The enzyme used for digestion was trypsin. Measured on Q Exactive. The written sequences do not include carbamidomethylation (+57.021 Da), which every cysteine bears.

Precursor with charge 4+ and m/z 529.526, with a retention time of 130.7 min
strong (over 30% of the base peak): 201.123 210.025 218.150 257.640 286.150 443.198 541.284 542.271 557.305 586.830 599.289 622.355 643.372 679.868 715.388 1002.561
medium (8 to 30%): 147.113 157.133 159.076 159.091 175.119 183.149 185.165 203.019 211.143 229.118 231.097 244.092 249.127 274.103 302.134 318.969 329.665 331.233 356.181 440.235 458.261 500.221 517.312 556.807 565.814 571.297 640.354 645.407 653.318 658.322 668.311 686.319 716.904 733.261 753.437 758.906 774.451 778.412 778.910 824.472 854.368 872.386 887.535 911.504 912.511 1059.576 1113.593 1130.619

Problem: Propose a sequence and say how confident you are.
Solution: GGRGDVGSADIQDLEKWLAK (0.99)

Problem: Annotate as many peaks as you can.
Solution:
y1+	147.11
int(SA)	159.08
immonium W	159.09
y2-NH3+	201.12
y2+	218.15
int(DI)	229.12
int(QD)	244.09
int(SAD)	274.10
y3+	331.23
b5+	443.20
y4+	517.31
b6+	542.27
y9-H2O++	556.81
y9-NH3++	557.31
y9++	565.81
a7+	571.30
b7+	599.29
y10++	622.36
y5+	645.41
a8+	658.32
b8-H2O+	668.31
y11++	679.87
b8+	686.32
y12++	715.39
y13++	758.91
y6+	774.45
y14-H2O++	778.41
y14-H2O++ M+1	778.91
b10-H2O+	854.37
b10+	872.39
y7+	887.54
y8+	1002.56
y9-NH3+	1113.59
y9+	1130.62
Further peaks fit a co-eluting peptide: TKDLPVTEAVFSALVTGHAR/4 at m/z 528.79, with y1+ 175.12, y4+ 440.24, b4+ 458.26, y5+ 541.28, y6+ 640.35, y7+ 753.44, y8+ 824.47, y9+ 911.50